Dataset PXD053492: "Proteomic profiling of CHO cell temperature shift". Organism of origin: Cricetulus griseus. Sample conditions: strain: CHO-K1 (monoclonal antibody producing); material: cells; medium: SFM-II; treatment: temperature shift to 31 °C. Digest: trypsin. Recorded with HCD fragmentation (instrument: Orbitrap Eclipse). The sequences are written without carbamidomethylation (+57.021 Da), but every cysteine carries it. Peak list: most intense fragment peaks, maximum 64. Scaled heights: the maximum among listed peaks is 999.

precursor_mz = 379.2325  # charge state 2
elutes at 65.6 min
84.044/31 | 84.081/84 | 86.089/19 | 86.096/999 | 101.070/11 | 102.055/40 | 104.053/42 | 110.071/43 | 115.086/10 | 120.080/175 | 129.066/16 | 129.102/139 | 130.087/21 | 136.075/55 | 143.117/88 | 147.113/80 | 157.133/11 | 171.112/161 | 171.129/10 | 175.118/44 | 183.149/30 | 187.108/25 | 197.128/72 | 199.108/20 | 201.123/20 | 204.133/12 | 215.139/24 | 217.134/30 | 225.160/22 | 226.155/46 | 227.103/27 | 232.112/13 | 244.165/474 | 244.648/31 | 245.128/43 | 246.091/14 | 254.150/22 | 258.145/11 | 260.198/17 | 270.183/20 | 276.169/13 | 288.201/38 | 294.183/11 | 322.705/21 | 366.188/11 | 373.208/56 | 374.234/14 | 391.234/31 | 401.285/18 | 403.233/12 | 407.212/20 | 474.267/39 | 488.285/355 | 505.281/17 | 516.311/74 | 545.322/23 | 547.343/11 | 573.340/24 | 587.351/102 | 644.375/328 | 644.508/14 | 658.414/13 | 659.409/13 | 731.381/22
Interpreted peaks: imm. K-NH3 84.081 | imm. L/I 86.096 | imm. F 120.080 | y1-H2O 129.102 | y1-NH3 130.087 | a2 143.117 | y1 147.113 | b2 171.112 | int(VP) 197.128 | int(PF-CO) 217.134 | y2-H2O 226.155 | y2 244.165 | y4 2+ 244.648 | int(PF) 245.128 | int(GVP) 254.150 | b3 270.183 | y5 2+ 294.183 | y3 391.234 | y4 488.285 | y5 587.351 | y6 644.375
Candidate: IGVPFPK
Probability: 99%
Modifications: none
Molecular formula: C38H60N8O8
Monoisotopic mass: 756.4534 Da
Explained intensity: 76%
Cleavages seen: 6 of 6
Residues the ladder does not order: none